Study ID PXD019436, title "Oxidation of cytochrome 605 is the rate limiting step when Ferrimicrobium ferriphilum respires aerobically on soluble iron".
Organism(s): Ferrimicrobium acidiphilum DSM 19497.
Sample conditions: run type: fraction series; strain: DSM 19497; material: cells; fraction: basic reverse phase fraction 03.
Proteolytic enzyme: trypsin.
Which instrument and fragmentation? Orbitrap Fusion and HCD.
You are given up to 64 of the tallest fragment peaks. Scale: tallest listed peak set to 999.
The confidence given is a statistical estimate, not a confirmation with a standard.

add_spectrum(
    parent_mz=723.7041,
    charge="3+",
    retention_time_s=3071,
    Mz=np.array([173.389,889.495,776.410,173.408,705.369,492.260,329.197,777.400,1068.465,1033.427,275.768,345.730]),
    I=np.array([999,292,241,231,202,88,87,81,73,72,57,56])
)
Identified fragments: 329.197 [y3], 492.260 [y4], 705.369 [y6], 776.410 [y7], 889.495 [y8], 1068.465 [b9]
Best candidate: NNFDLEYTALVLANVYGPR (strong, 90%)
Modifications: none; Chemical formula: C99H149N25O30; Theoretical neutral mass: 2168.0902 Da; Mass error: +0.1 ppm; Bond coverage: 6 of 18; Source protein: UDP-glucose 4-epimerase (FEAC_00870, A0A0D8FY00); Protein's organism: Ferrimicrobium acidiphilum; Observed mass: 2168.090 Da; Residues whose order the peaks leave open: N1-A9, L10-V11, N14-V15, G17-R19